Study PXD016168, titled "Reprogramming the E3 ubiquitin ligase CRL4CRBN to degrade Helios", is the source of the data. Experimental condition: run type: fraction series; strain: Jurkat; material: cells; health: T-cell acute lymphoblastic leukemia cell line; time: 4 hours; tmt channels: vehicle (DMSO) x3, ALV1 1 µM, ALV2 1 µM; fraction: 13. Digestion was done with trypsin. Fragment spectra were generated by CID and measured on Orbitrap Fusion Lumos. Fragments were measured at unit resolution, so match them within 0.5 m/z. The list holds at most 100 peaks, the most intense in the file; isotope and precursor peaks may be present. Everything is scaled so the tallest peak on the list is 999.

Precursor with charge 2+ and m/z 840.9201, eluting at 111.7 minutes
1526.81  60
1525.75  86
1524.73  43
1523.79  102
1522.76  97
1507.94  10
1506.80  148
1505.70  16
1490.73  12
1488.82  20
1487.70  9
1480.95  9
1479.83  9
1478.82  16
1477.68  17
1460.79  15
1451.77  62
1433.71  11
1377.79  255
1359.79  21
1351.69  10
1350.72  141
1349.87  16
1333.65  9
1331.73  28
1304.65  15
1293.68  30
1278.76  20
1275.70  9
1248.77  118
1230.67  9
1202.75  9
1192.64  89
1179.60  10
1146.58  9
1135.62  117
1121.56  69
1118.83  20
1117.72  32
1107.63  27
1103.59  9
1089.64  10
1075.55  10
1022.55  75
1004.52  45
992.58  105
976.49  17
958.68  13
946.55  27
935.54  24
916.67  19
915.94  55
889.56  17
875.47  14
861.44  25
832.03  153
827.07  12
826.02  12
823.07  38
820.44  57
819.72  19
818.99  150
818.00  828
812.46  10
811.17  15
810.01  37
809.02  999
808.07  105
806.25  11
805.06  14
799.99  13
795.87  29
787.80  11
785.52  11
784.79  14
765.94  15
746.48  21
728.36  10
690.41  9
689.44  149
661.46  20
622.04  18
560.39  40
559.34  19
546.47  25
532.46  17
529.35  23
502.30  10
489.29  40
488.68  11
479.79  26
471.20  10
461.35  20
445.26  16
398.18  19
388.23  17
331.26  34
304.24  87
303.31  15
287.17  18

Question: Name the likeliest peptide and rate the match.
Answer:
  [+229.1629]-TGTAEMS[+27.9949]SILEER (strong)
  [+229.1629]-TGTAEMSS[+27.9949]ILEER (very weak)
Localization is not certain.

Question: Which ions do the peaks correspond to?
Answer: y2 at 304.24, y4 at 546.47, y6 at 746.48, y7 at 861.44, y8 at 992.58, y9 at 1121.56, y10 at 1192.64, y11 at 1293.68, y12 at 1350.72, b1 at 331.26, b3 at 489.29, b4 at 560.39, b5 at 689.44, b6 at 820.44, b7 at 935.54, b8 at 1022.55, b9 at 1135.62, b10 at 1248.77, b11 at 1377.79, b12 at 1506.80, y4-NH3 at 529.35, b8-H2O at 1004.52, b9-H2O at 1117.72, b11-H2O at 1359.79, b12-H2O at 1488.82, a5 at 661.46, a9 at 1107.63, parent-H2O++ at 832.03, b5 iso1 at 690.41, b9-H2O iso1 at 1118.83, y12 iso1 at 1351.69, b12 iso1 at 1507.94

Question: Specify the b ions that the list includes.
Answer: b1, b3, b4, b5, b6, b7, b8, b9, b10, b11 and b12.

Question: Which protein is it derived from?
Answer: ATP synthase F(1) complex subunit alpha, mitochondrial (ATP5F1A, P25705), residues 46 to 58.

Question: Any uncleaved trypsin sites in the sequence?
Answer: No site was missed.

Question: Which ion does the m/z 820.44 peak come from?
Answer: Ion: b6. m/z: 820.44. Corresponds to the first 6 residues (TGTAEM), charge 1+.